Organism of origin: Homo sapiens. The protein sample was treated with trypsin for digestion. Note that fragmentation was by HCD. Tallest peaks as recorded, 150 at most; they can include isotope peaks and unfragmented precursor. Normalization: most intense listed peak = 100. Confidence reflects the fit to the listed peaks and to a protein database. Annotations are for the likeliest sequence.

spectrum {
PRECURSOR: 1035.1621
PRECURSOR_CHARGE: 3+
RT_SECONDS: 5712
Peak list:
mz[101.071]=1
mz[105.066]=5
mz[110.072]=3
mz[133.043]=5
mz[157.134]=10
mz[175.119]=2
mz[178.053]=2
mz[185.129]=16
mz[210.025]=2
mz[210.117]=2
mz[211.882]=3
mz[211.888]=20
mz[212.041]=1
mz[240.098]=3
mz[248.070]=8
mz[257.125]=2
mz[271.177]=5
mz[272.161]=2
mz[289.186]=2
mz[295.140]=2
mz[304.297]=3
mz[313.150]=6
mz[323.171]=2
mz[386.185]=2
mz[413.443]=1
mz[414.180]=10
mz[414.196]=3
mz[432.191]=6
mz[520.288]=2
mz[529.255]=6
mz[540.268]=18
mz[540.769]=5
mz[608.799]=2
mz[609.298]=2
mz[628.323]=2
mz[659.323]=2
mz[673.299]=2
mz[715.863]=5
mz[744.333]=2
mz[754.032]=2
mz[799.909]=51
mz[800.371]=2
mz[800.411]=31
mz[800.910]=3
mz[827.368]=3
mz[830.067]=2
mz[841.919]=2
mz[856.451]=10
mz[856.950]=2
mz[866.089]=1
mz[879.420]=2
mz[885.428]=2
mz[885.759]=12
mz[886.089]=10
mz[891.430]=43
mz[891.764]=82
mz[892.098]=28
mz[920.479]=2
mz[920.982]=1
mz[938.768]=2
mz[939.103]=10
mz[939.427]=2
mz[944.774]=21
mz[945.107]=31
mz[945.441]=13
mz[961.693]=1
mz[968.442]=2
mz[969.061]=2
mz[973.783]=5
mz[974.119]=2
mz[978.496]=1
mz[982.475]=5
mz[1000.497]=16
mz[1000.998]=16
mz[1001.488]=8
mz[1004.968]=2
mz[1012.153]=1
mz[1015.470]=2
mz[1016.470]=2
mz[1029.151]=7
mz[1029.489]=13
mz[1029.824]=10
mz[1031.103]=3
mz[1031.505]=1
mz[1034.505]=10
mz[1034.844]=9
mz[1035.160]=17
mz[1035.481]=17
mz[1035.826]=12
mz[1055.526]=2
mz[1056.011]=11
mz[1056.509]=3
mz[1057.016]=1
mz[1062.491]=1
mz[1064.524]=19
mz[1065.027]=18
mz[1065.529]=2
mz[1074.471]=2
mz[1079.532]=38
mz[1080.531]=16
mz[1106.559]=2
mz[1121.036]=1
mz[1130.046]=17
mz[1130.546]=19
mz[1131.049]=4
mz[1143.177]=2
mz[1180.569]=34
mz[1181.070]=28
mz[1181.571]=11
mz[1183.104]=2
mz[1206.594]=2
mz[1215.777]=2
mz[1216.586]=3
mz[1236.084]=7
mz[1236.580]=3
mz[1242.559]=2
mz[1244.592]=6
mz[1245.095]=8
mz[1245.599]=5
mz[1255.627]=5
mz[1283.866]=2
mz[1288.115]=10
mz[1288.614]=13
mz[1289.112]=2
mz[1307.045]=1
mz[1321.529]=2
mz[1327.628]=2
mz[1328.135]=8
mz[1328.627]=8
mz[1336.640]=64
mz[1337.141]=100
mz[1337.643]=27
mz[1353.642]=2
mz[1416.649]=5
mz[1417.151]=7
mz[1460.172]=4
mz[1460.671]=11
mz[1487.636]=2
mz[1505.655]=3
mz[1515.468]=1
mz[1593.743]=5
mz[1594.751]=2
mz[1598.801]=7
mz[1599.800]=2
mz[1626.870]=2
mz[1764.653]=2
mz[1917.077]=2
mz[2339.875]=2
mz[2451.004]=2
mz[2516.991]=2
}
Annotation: y1 +R 175.119; y4 +PC(cam)P 529.255; y5 +V 628.323; y7 +QE 885.428; y8 +P 982.475; y9 +P 1079.532; y9++ 540.268; y10 +H 1216.586; y10++ 608.799; y11++ +T 659.323; y12++ +L 715.863; y14 +PA 1598.801; y14++ 799.909; y15++ +L 856.451; y16++ +Q 920.479; y17++ +C(cam) 1000.497; y18++ +Q 1064.524; y19++ +M 1130.046; y20++ +T 1180.569; y21++ +Q 1244.592; y24+++ +C(cam)PS 944.774; y25++ +S 1460.172; y25+++ 973.783; b2 +AL 185.129; b3 +S 272.161; b4 +C(cam) 432.191; b7 +PSQ 744.333; b13 1505.655; b23++ 1288.115; b24++ +P 1336.640; b25++ +C(cam) 1416.649; y18-H2O++ 1055.526; y18-NH3++ 1056.011; y19-H2O++ 1121.036; y21-NH3++ 1236.084; b4-H2O 414.180; b8-H2O 827.368; b13-H2O 1487.636; b24-H2O++ 1327.628; a2 157.134; parent-H2O+++ 1029.151; parent+++ 1035.160; internal SC(cam) 248.070; internal PSQ-H2O 295.140; internal PSQ 313.150; internal PPQ 323.171; internal PSQT 414.196; internal PALTH 520.288; internal PSQTMQ 673.299; imm(Q) 101.071; imm(H) 110.072; imm(C(cam)) 133.043; y9++ isotope 540.769; y10++ isotope 609.298; y14++ isotope 800.411; y14++ 2nd isotope 800.910; y15++ isotope 856.950; y16++ isotope 920.982; y24+++ isotope 945.107; y24+++ 2nd isotope 945.441; y25+++ isotope 974.119; y17++ isotope 1000.998; parent-H2O+++ isotope 1029.489; parent-H2O+++ 2nd isotope 1029.824; y18-NH3++ isotope 1056.509; y18-NH3++ 2nd isotope 1057.016; y18++ isotope 1065.027; y18++ 2nd isotope 1065.529; y9 isotope 1080.531; y19++ isotope 1130.546; y19++ 2nd isotope 1131.049; y20++ isotope 1181.070; y20++ 2nd isotope 1181.571; y21-NH3++ isotope 1236.580; y21++ isotope 1245.095; y21++ 2nd isotope 1245.599; b23++ isotope 1288.614; b23++ 2nd isotope 1289.112; b24++ isotope 1337.141; b24++ 2nd isotope 1337.643; b25++ isotope 1417.151; y25++ isotope 1460.671; y14 isotope 1599.800
Match: ALSC(cam)PSQTMQC(cam)QLPALTHPPQEVPC(cam)PR, probability 0.99
Modifications: carbamidomethylation on C4, carbamidomethylation on C11 and carbamidomethylation on C25
Elemental formula: C130H211N39O41S4
Monoisotopic mass: 3102.4508 Da
Mass error: +4.4 ppm
Share of listed intensity explained: 70%
Bond coverage: 22 of 26
Source protein: SUMO-interacting motif-containing protein 1 (SIMC1, Q8NDZ2)
Location: 227-253
Residues the ladder does not order: A1-L2, P5-S6, P14-A15, Q21-E22